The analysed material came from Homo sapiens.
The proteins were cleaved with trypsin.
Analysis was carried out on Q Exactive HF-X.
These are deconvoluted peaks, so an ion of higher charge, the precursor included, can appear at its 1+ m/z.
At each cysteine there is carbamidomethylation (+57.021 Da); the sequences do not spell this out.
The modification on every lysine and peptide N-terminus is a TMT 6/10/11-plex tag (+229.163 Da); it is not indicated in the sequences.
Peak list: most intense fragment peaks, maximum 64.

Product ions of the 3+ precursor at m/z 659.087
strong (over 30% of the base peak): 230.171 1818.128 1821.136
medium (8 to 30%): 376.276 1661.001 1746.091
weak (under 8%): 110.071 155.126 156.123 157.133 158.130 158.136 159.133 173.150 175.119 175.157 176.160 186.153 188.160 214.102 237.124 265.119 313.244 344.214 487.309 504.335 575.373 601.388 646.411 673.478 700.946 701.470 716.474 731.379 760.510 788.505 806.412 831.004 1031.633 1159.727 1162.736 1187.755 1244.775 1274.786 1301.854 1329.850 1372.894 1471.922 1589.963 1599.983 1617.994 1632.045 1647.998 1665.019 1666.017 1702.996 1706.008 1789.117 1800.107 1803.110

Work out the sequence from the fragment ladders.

Charge 3+ and m/z 659.087 put the neutral mass of the precursor at 1974.239 Da.

y series, C-terminal end first, starting from the mass of water plus a proton (19.018):
y1 376.276: +357.258 = K(+229.16)
y2 504.335: +128.059 = Q
y3 575.373: +71.038 = A
y4 646.411: +71.038 = A
y ion 1187.755: +541.344 = a stretch of undetermined residues
y ion 1274.786: +87.031 = S
y ion 1632.045: +357.259 = K(+229.16)
From the end of the y ladder to the whole peptide (MH+): 343.20 = N with the terminal +229.16

For the b series, read from the N-terminus and start from a proton (1.007):
b1 344.214: +343.207 = N with the terminal +229.16
b2 701.470: +357.256 = K(+229.16)
b3 788.505: +87.035 = S
b ion 1329.850: +541.345 = a stretch of undetermined residues
b ion 1471.922: +142.072 = maybe A + A
b ion 1599.983: +128.061 = Q
Gap between the last b ion and the whole peptide (MH+, less water): 357.25 = K(+229.16)

These steps get as far as NKS<541.345>AAQK, leaving the gaps open.

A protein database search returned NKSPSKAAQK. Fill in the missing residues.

PSK[TMT6plex] accounts for the 541.345 gap (calc. 541.343).
Its calculated mass is 1974.240 Da, and the precursor gives 1974.239.

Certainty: 99%
Identified fragments: whole tag 230.17, y1+ 376.28, y7+ 1187.76, b6+ 1329.85, b9+ 1599.98, y3+ 575.37, y2+ 504.34, b3+ 788.51, b8+ 1471.92, y8+ 1274.79, y4+ 646.41, b7++ 700.95, y9+ 1632.05, a6+ 1301.85, b1+ 344.21, b2+ 701.47, a2+ 673.48, y2-NH3+ 487.31, a3+ 760.51